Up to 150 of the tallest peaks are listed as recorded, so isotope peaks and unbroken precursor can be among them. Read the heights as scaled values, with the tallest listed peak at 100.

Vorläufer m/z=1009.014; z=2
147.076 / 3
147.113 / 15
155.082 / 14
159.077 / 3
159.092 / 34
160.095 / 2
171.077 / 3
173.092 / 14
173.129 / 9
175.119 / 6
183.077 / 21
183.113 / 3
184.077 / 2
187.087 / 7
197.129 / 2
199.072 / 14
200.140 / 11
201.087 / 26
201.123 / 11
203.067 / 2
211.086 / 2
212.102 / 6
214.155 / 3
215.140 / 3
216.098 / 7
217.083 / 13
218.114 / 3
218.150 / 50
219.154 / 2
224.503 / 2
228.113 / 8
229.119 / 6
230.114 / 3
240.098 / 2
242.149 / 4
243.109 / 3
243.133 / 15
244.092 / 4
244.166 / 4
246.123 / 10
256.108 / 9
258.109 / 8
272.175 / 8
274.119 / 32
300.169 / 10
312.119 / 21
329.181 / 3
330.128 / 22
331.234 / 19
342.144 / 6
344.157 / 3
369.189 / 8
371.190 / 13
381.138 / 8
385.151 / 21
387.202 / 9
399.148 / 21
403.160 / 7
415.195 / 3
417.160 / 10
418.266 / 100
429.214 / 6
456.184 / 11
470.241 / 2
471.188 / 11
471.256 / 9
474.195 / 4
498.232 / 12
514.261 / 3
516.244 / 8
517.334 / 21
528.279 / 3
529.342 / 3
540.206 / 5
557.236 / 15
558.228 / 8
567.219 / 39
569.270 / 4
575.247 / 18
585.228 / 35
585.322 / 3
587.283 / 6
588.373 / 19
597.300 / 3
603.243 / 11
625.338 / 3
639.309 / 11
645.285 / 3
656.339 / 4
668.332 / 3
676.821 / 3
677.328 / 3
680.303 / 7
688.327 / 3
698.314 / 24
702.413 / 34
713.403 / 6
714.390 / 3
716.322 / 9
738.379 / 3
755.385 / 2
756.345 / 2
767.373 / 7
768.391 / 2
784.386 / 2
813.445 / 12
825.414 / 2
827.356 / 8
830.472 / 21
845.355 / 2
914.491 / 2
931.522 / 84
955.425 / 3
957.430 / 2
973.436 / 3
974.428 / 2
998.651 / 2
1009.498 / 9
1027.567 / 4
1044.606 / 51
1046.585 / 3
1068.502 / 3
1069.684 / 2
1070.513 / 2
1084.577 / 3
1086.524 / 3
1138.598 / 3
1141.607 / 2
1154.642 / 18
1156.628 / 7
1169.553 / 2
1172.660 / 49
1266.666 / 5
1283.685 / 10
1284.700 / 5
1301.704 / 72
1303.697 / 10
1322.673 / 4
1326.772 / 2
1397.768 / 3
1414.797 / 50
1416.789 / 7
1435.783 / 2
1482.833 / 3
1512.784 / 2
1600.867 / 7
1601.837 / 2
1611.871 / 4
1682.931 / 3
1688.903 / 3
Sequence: EAESWLEQLTQNAVSIAK
Probability correct: 99%
Mods: none | Formula: C88H141N23O31 | Monoisotopic mass: 2016.0164 Da | Bonds covered: 16 of 17 | Source protein: Clustered mitochondria protein homolog (CLU1, A0A444RVN0) | Location: 1168-1185 | Species: Verticillium dahliae | Precursor neutral mass: 2016.013 Da | Residues whose order the peaks leave open: E1-A2
Ions assigned:
- 147.11: y1
- 159.09: imm(W)
- 160.10: imm(W) iso1
- 173.09: a2
- 183.08: b2-H2O
- 197.13: LT-H2O internal
- 199.07: ES-H2O internal
- 200.14: y2-H2O
- 201.09: b2
- 201.12: y2-NH3
- 212.10: TQ-H2O internal
- 214.16: QL-CO internal
- 215.14: LT internal
- 217.08: ES internal
- 218.15: y2
- 219.15: y2 iso1
- 230.11: TQ internal
- 240.10: EQ-H2O internal
- 242.15: QL internal
- 243.11: QN internal
- 243.13: LE internal
- 246.12: SW-CO internal
- 256.11: SW-H2O internal
- 258.11: EQ internal
- 272.18: WL-CO internal
- 274.12: SW internal
- 300.17: WL internal
- 312.12: b3-H2O
- 330.13: b3
- 331.23: y3
- 344.16: TQN internal
- 371.19: LEQ internal
- 385.15: ESW-H2O internal
- 387.20: SWL internal
- 399.15: b4-H2O
- 403.16: ESW internal
- 415.20: TQNA internal
- 417.16: b4
- 418.27: y4
- 429.21: WLE internal
- 471.26: QLTQ internal
- 474.20: AESW internal
- 516.24: ESWL internal
- 517.33: y5
- 575.25: a5
- 585.23: b5-H2O
- 588.37: y6
- 603.24: b5
- 688.33: a6
- 698.31: b6-H2O
- 702.41: y7
- 716.32: b6
- 813.45: y8-NH3
- 827.36: b7-H2O
- 830.47: y8
- 914.49: y9-NH3
- 931.52: y9
- 955.43: b8-H2O
- 973.44: b8
- 1027.57: y10-NH3
- 1044.61: y10
- 1068.50: b9-H2O
- 1154.64: y11-H2O
- 1169.55: b10-H2O
- 1172.66: y11
- 1283.69: y12-H2O
- 1301.70: y12
- 1397.77: y13-NH3
- 1414.80: y13
- 1600.87: y14

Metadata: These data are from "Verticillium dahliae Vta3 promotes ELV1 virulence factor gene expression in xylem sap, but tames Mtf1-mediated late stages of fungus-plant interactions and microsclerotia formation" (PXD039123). The sample analysed here came from Verticillium dahliae JR2. The study examines how the transcription factor Vta3 of the tomato wilt fungus Verticillium dahliae controls virulence genes and the regulator Mtf1. For proteomics, GFP-Trap pull-downs from the wild type, a free-GFP strain and a Vta3-GFP strain tested whether Mtf1 co-purifies with Vta3. Sample details: strain: JR2; material: mycelium; medium: potato dextrose medium; time: 5 days growth; extract: GFP-Trap pull-down eluate. Protein digestion was performed with trypsin. Instrument = Q Exactive HF. Note that fragments of known charge are reported as if singly charged.